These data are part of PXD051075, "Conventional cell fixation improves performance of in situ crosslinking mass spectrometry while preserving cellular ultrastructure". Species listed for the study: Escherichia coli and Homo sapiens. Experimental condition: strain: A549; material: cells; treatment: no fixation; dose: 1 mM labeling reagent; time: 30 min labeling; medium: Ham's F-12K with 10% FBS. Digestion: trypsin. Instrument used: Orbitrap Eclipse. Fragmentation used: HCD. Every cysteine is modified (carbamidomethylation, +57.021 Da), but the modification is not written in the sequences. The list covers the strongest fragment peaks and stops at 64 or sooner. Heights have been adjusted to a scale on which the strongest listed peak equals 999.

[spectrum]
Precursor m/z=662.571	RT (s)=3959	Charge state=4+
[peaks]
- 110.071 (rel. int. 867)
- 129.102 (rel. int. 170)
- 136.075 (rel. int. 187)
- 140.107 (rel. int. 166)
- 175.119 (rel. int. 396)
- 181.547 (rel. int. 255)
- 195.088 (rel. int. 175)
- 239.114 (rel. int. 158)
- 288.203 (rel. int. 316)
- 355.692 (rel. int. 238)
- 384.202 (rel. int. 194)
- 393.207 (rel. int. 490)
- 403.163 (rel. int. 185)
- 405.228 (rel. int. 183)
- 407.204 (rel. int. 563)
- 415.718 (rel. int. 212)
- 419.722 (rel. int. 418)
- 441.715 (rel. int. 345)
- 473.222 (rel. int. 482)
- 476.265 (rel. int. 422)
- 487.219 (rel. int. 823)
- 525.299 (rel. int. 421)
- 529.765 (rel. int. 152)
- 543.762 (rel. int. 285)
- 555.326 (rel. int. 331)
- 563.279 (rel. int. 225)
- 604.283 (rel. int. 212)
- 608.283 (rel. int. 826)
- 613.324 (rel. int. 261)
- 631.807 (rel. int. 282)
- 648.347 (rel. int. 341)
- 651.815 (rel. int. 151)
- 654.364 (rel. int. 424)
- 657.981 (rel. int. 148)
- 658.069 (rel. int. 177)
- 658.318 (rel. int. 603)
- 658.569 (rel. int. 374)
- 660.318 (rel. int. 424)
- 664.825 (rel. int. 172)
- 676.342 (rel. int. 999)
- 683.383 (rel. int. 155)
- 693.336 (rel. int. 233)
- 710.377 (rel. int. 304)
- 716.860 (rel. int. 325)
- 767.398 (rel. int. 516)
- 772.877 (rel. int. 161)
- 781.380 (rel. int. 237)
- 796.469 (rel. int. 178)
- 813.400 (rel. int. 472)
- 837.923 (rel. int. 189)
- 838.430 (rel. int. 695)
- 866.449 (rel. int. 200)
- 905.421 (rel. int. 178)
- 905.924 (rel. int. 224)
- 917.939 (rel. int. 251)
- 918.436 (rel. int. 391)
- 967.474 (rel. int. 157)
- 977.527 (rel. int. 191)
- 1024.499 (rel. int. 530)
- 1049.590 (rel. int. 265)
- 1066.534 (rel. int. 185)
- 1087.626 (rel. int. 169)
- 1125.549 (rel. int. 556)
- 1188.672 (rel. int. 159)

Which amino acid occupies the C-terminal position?
Arginine [R].

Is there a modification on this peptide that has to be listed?
None.

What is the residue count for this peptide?
It contains 24 residues.

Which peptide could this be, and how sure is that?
{"YRDAGLHCLELGHTGEAGPHAMVR": "99%"}

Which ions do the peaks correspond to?
110.07 -> immonium H, 136.08 -> immonium Y, 175.12 -> y1, 195.09 -> internal GH, 239.11 -> internal HT, 355.69 -> y6²⁺, 384.20 -> y7²⁺, 403.16 -> internal CLE, 405.23 -> y3, 407.20 -> b7²⁺, 419.72 -> y8²⁺, 476.27 -> y4, 487.22 -> b8²⁺, 543.76 -> b9²⁺, 563.28 -> y11²⁺, 608.28 -> b10²⁺, 613.32 -> y5, 631.81 -> y12²⁺, 648.35 -> a6, 657.98 -> y18³⁺, 658.07 -> prec-H2O⁴⁺, 658.32 -> prec-NH3⁴⁺, 658.57 -> prec-NH3⁴⁺ 13C, 660.32 -> y13²⁺, 664.83 -> b11²⁺, 676.34 -> b6, 693.34 -> b12²⁺, 710.38 -> y6, 716.86 -> y14²⁺, 767.40 -> y7, 781.38 -> y15²⁺, 813.40 -> b7, 837.92 -> y16²⁺, 838.43 -> y8, 905.42 -> b16²⁺, 905.92 -> b16²⁺ 13C, 917.94 -> y17²⁺, 918.44 -> y17²⁺ 13C, 967.47 -> y9, 1024.50 -> y10, 1125.55 -> y11

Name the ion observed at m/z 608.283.
The peak at m/z 608.283 is b10²⁺: the first 10 residues (YRDAGLHCLE), charge 2+.

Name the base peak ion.
At m/z 676.342: b6, corresponding to the first 6 residues (YRDAGL), charge 1+.

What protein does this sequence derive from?
Phosphoribosylformylglycinamidine synthase (PFAS, O15067, Homo sapiens), residues 968 to 991.

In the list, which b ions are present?
b6, b7, b8, b9, b10, b11, b12 and b16.